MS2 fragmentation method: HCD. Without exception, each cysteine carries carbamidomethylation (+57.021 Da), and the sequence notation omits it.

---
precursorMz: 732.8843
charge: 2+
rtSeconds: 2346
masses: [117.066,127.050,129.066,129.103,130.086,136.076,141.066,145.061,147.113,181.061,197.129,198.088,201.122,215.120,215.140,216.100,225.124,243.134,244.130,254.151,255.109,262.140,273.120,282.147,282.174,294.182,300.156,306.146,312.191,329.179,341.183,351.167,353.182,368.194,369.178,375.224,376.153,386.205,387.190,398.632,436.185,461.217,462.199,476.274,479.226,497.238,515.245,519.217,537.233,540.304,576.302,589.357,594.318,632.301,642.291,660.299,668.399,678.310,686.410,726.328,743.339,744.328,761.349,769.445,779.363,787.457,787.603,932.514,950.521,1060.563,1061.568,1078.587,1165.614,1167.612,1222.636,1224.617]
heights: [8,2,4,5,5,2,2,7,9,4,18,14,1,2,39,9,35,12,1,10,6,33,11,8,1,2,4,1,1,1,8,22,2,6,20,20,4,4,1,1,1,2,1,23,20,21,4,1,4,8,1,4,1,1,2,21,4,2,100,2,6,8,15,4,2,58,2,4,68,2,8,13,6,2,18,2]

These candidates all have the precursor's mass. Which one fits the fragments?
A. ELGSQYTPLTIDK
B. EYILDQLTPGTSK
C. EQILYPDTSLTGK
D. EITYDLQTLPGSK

Option A.

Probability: 99%
Assigned peaks:
  147.11 y1
  262.14 y2
  375.22 y3
  476.27 y4
  589.36 y5
  686.41 y6
  787.46 y7
  950.52 y8
  1078.59 y9
  1165.61 y10
  1222.64 y11
  243.13 b2
  300.16 b3
  387.19 b4
  515.25 b5
  678.31 b6
  779.36 b7
  129.10 y1-H2O
  130.09 y1-NH3
  244.13 y2-H2O
  668.40 y6-H2O
  769.45 y7-H2O
  932.51 y8-H2O
  1060.56 y9-H2O
  225.12 b2-H2O
  282.15 b3-H2O
  369.18 b4-H2O
  497.24 b5-H2O
  660.30 b6-H2O
  761.35 b7-H2O
  215.14 a2
  117.07 int GS-CO
  127.05 int GS-H2O
  145.06 int GS
  198.09 int SQ-H2O
  216.10 int SQ
  255.11 int GSQ-H2O
  273.12 int GSQ
  294.18 int TPL-H2O
  312.19 int TPL
  386.21 int LGSQ
  436.19 int GSQY
  540.30 int PLTID
  136.08 Imm-Y